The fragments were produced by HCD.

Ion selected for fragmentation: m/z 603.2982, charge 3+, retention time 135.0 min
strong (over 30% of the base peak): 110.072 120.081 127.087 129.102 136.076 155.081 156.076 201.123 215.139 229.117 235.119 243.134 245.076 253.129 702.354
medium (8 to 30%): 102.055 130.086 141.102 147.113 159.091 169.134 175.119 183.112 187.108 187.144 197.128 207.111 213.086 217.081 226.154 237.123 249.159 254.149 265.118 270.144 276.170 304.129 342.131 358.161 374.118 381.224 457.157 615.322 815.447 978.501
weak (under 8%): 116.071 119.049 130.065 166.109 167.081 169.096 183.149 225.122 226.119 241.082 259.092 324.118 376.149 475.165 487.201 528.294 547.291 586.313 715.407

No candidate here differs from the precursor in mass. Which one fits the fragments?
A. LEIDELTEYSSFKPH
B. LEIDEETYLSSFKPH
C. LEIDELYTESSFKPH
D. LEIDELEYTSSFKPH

B
b and y ions with a match: 7 for A, 9 for B, 7 for C and 7 for D.

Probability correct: 99%
Fragment assignments: E immonium 102.055, H immonium 110.072, F immonium 120.081, Y immonium 136.076, y1 156.076, a2 215.139, b2-H2O 225.122, y2-H2O 235.119, b2 243.134, y2 253.129, int. EID 358.161, int. DEE 374.118, y3 381.224, int. DEET 475.165, int. EIDE 487.201, y4 528.294, y5 615.322, y6 702.354, y7 815.447, y8 978.501